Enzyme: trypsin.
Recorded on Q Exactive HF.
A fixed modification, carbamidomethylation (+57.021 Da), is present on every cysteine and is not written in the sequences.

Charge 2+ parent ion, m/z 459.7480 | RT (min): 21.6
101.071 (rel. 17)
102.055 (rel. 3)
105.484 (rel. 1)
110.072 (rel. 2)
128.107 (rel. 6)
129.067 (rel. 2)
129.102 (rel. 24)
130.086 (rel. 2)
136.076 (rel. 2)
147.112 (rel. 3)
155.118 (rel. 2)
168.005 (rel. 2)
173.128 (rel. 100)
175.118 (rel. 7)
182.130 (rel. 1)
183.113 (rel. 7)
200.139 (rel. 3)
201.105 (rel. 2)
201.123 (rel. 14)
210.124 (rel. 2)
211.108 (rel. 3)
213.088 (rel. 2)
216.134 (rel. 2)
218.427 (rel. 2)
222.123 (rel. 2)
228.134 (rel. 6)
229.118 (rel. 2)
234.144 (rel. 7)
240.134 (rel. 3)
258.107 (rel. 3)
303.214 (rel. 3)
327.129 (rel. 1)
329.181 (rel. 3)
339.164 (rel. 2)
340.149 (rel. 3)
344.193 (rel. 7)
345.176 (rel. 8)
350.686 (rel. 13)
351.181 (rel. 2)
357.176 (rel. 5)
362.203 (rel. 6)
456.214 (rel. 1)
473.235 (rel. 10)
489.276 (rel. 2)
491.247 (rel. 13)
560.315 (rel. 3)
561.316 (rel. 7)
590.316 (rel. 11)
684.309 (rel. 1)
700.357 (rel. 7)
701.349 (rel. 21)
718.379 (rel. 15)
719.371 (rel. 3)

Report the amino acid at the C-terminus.
Lysine, written K.

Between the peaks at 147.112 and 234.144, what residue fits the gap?
Subtraction gives 87.032, which matches the residue mass of serine (S) (87.032).

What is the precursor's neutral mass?
The expression (m/z − 1.00728) × 2 evaluates to 917.481 Da.

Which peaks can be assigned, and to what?
147.112 y1 | 234.144 y2 | 362.203 y3 | 491.247 y4 | 590.316 y5 | 718.379 y6 | 201.123 b2 | 329.181 b3 | 129.102 y1-H2O | 130.086 y1-NH3 | 216.134 y2-H2O | 344.193 y3-H2O | 345.176 y3-NH3 | 473.235 y4-H2O | 700.357 y6-H2O | 701.349 y6-NH3 | 350.686 y6-H2O++ | 351.181 y6-NH3++ | 183.113 b2-H2O | 173.128 a2 | 200.139 int(VQ-CO) | 211.108 int(VE-H2O) | 228.134 int(VQ) | 229.118 int(VE) | 258.107 int(EQ) | 339.164 int(QVE-H2O) | 357.176 int(QVE) | 101.071 imm Q | 102.055 imm E

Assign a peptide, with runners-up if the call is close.
TVQVEQSK
ID confidence: secure

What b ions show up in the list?
b2 and b3.

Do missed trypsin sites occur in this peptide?
No, none.

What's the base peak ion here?
The ion observed at m/z 173.128 is a2. It represents the first 2 residues (TV), charge 1+, minus CO.